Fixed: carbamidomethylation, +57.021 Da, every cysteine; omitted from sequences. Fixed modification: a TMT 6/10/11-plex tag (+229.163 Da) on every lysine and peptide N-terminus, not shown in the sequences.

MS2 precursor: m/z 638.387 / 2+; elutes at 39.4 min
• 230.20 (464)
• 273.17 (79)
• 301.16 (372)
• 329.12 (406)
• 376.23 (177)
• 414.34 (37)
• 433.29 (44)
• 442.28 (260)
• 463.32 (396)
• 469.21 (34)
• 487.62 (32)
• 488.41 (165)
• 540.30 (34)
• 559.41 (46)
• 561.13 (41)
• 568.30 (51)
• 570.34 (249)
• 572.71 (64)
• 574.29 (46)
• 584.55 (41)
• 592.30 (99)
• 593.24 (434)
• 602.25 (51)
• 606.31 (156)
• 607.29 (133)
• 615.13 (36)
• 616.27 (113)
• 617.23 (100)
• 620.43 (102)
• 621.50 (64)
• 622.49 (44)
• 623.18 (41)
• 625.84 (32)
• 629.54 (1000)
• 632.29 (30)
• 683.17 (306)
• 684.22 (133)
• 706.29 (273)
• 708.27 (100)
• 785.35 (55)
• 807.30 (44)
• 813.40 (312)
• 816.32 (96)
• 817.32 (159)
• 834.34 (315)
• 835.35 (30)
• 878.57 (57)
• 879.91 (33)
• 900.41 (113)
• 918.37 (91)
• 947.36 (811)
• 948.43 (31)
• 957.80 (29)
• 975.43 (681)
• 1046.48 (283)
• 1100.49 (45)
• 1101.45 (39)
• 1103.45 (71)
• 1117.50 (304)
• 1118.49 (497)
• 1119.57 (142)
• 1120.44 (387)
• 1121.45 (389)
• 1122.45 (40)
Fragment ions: y1 at 376.23 | y2 at 463.32 | y3 at 592.30 | y4 at 706.29 | y5 at 834.34 | y6 at 947.36 | b1 at 329.12 | b2 at 442.28 | b3 at 570.34 | b5 at 813.40 | b6 at 900.41 | y3-H2O at 574.29 | y5-H2O at 816.32 | y5-NH3 at 817.32 | a1 at 301.16 | a2 at 414.34 | a5 at 785.35 | p-H2O++ at 629.54 | y5 isotope at 835.35 | y6 isotope at 948.43
Rank 1: VIQNESK
Assignment confidence: secure
Elemental formula: C50[13C]8H100N12[15N]2O17 | Matched intensity: 46% | Bonds covered: 6 of 6 | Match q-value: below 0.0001 | Residues whose order the peaks leave open: none

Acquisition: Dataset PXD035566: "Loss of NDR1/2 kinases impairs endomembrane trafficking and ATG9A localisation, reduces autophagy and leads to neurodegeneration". Taxon: Mus musculus. Conditions of this sample: strain: C57BL/6J background; material: hippocampus; time: postnatal day 20; extract: total proteome (phospho-enrichment flow-through), high-pH reversed-phase fraction; tmt mix: 5 control and 5 Ndr1/2 double knockout hippocampi; fraction: high-pH fraction 4. The protein sample was treated with trypsin for digestion. MS/MS on Orbitrap Eclipse, fragmentation by CID. The fragment scans are low resolution (about ±0.5 m/z).